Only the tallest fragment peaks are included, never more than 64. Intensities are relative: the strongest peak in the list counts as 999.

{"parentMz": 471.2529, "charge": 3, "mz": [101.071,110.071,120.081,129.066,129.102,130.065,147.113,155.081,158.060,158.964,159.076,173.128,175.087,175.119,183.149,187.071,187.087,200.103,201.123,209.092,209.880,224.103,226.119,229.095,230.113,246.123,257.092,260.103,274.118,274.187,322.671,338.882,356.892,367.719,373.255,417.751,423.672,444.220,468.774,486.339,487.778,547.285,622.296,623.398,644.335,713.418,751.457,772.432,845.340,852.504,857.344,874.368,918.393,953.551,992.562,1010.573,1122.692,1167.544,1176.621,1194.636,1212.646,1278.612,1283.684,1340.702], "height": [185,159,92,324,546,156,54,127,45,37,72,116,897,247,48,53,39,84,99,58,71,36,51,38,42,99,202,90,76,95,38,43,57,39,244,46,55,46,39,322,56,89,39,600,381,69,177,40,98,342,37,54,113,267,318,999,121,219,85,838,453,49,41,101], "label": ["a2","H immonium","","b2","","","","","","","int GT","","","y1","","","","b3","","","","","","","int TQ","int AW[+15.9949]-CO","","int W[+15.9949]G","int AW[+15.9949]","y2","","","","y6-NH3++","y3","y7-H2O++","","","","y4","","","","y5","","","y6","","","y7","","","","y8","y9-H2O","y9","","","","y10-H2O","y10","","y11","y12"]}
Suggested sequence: AGAW[+15.9949]GTTQHLVVR - high
Chemical formula: C62H98N20O18
Calculated mass: 1410.7368 Da
Mass error: +0.1 ppm
Intensity explained: 58%
Bonds covered: 12 of 12
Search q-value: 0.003
Protein: Putative subtilase family protein (NCAV_0189, A0A2K5AP55)
Position in protein: 1083-1095
Protein's organism: Candidatus Nitrosocaldus
Residues the ladder does not order: none

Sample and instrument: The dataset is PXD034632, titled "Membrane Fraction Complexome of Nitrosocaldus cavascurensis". The sample under study is from Candidatus Nitrosocaldus cavascurensis. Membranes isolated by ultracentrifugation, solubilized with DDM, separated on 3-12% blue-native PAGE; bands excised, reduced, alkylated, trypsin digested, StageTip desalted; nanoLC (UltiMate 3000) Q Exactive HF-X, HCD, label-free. Conditions of this sample: material: cell membrane fraction; medium: freshwater medium with 1 mM ammonium chloride and 1 mM pyruvate; setting: bioreactor batch culture at 68 °C, pH 7.0; extract: n-dodecyl-beta-D-maltoside solubilized membrane proteins, blue-native PAGE gel bands. Digested with trypsin. Where isotope peaks gave a fragment's charge, it was converted to its singly charged m/z.